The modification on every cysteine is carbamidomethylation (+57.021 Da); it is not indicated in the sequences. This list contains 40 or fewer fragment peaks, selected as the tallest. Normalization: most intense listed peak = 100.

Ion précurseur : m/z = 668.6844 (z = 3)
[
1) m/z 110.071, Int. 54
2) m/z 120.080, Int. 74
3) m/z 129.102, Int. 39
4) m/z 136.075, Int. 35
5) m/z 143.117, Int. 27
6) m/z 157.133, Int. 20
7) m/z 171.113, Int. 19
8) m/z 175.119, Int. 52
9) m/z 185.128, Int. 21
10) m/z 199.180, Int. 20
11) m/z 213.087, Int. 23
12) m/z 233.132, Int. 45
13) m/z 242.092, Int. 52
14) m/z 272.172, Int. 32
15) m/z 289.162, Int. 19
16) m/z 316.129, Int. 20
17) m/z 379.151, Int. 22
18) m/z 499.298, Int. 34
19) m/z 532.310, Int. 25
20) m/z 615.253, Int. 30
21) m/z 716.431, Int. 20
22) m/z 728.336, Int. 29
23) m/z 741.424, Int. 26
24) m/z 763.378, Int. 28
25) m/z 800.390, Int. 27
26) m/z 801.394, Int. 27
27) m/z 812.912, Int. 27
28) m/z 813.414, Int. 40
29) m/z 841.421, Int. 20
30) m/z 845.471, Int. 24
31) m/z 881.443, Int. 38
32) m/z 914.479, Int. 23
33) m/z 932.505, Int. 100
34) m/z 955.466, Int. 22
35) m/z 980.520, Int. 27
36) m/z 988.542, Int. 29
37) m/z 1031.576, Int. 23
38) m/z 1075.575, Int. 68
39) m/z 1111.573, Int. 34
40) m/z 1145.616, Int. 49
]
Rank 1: QGFANDLINVSEALQEKK
Estimated probability: 0.90
Alternatives: none in contention
Chemical formula: C87H142N24O30 | Monoisotopic mass: 2003.0324 Da | Error: -0.5 ppm | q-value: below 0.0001 | Observed mass: 2003.031 Da
Annotated peaks:
  932.505 y8
  120.080 immonium F
  1145.616 y10
  129.102 y1-H2O
  615.253 b6-H2O
  728.336 b7-H2O
  532.310 y4
  845.471 y7
  1031.576 y9
  955.466 b9-H2O
  316.129 b3-NH3
  716.431 y6
  841.421 b8-H2O

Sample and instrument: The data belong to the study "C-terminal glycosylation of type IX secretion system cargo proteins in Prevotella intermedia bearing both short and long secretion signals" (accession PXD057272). Derived from Prevotella intermedia ATCC 25611 = DSM 20706. Recorded for this sample: strain: ATCC 25611; medium: brain-heart infusion and tryptic soy broth with hemin, vitamin K and cysteine; time: 24 h growth. The proteins underwent trypsin digestion. Data were collected on Orbitrap Fusion Lumos.